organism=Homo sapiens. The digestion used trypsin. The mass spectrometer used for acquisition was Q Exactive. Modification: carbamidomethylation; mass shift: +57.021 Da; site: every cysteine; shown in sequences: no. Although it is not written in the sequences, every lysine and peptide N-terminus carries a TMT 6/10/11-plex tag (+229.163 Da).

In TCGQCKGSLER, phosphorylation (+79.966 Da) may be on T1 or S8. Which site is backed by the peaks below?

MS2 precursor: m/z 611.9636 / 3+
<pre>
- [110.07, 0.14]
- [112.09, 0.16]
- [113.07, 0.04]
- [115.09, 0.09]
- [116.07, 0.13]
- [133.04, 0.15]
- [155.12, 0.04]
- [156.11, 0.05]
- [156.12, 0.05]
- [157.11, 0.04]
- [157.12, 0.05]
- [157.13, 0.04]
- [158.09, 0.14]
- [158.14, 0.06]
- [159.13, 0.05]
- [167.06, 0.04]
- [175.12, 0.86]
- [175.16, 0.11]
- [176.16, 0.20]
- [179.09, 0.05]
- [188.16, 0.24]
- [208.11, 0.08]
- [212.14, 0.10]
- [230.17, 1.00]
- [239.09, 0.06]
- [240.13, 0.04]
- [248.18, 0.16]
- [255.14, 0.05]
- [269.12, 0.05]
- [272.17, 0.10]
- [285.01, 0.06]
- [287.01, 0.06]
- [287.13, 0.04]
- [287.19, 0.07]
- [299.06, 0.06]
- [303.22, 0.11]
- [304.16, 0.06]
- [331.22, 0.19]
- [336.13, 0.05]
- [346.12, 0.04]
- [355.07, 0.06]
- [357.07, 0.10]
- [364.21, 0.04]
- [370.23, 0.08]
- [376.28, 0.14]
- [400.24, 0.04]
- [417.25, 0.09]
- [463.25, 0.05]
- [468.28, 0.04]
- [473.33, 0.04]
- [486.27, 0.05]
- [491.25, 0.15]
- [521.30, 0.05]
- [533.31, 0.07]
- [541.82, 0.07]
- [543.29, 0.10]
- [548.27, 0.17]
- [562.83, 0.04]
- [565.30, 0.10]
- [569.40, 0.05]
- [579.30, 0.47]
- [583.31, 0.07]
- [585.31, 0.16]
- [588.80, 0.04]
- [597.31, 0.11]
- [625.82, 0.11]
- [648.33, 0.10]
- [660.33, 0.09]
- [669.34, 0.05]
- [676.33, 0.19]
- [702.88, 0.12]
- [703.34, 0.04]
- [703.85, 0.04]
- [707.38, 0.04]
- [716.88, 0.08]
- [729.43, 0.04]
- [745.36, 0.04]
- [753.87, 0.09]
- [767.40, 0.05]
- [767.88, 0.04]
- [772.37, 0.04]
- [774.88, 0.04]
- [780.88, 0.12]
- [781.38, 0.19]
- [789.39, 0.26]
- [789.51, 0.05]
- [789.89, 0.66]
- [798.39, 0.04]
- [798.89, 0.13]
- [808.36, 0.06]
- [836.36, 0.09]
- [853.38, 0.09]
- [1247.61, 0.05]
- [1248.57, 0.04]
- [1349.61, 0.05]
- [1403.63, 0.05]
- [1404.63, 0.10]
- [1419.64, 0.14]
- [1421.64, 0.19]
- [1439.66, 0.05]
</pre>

TCGQCKGS[Phospho]LER, with S8 as the site. The observation of b1 at 331.22, b3 at 548.27 and b4 at 676.33 is consistent with S8 and inconsistent with T1.

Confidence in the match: very strong, 99%
Marked peaks: 112.09 (immonium R-17); 133.04 (immonium C(cam)); 157.11 (y1-18); 158.09 (y1-17); 175.12 (y1); 230.17 (tag ion); 287.13 (y2-17); 303.22 (a1); 304.16 (y2); 331.22 (b1); 346.12 (internal CGQ); 417.25 (y3); 463.25 (a2); 486.27 (y4-98); 491.25 (b2); 543.29 (y5-98); 548.27 (b3); 579.30 (precursor-98^3); 588.80 (b6-17^2); 597.31 (b6^2); 625.82 (b7^2); 648.33 (a4); 660.33 (b8-98^2); 676.33 (b4); 703.34 (y10-98^2); 703.85 (y10-98^2 iso1); 716.88 (b9-98^2); 808.36 (a5); 836.36 (b5)